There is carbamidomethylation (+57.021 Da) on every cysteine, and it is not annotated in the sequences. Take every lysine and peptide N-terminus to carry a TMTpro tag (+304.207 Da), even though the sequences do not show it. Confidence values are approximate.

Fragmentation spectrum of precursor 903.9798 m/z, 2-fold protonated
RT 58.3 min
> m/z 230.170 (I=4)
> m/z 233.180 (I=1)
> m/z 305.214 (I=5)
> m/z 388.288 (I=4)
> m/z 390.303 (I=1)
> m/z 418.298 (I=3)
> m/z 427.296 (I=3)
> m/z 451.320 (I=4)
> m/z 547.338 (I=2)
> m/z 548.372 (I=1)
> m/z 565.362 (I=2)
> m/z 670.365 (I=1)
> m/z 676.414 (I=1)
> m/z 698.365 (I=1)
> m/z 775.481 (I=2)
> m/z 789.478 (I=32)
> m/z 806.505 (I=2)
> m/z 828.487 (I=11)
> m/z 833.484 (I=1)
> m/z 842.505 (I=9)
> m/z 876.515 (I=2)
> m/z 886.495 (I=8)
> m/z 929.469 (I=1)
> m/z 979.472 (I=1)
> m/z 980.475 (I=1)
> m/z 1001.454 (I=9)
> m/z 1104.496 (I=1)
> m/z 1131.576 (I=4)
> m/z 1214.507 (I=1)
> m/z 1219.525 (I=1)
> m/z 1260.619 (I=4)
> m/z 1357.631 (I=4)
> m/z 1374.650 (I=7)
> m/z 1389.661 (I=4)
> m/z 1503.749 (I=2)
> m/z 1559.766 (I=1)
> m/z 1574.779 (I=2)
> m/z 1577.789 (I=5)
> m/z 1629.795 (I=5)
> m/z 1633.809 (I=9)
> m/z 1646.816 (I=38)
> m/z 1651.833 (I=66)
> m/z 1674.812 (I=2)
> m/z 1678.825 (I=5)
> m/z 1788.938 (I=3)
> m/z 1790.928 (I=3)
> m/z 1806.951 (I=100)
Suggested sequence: IEEGMDQINK and a sodium ion in place of a proton (+21.982 Da), position not fixed by the fragments
Probability correct: 0.90
Fragment annotation:
y1	451.320
y2	565.362
y4	806.505
y7	1131.576
y8	1260.619
y9	1389.661
b1	418.298
b2	547.338
b6	1001.454
y4-NH3	789.478
a1	390.303
precursor	1806.951
cleaved tag	305.214

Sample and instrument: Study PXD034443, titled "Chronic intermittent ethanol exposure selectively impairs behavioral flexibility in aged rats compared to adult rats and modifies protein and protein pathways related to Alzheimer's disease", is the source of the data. The sample derives from Rattus norvegicus. Recorded for this sample: material: hippocampus; time: young adult (8 weeks old at start); tmt mix: ethanol gavage and water gavage rats; fraction: 18. The protein sample was treated with trypsin for digestion. Mass spectrometer used: Q Exactive HF.